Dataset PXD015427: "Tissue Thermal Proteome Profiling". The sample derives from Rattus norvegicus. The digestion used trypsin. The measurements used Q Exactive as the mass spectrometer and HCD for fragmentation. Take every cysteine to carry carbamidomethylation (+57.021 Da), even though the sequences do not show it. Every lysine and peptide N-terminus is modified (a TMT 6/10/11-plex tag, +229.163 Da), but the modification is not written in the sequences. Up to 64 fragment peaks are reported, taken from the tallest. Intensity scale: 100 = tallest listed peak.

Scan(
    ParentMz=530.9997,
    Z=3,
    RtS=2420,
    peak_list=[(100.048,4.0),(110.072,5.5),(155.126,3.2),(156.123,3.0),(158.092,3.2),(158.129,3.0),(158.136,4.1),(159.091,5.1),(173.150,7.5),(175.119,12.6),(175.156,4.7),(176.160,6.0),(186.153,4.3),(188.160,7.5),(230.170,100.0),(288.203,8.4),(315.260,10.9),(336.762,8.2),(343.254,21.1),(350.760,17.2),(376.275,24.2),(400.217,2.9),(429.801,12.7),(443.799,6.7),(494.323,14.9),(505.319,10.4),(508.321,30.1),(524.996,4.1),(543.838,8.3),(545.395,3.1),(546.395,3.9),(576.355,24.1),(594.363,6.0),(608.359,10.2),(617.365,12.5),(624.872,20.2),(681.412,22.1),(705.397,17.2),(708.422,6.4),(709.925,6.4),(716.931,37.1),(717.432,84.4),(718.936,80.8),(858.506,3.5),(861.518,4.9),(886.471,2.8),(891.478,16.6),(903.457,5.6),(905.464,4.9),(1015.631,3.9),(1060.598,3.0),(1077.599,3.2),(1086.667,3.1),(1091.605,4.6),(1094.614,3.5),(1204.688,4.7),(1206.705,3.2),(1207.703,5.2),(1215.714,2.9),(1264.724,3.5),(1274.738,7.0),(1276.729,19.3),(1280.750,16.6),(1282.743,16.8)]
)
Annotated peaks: 159.09: imm. W, 230.17: intact tag, 315.26: a1, 343.25: b1, 350.76: b2++, 376.28: y1, 443.80: b3++, 505.32: y2, 508.32: b4++, 525.00: precursor-H2O+++, 543.84: b5++, 576.36: y3, 608.36: b6++, 624.87: y6++, 705.40: y4, 891.48: y5, 1015.63: b4, 1086.67: b5, 1215.71: b6
Putative peptide: LKWEAEK
Conf.: near certain, 99%
Mods: only the fixed ones
Molecular formula: C66[13C]12H126N13[15N]3O18
Theoretical neutral mass: 1589.9750 Da
Intensity explained: 41%
Cleavages seen: 6 of 6
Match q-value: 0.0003
Taxon: Rattus norvegicus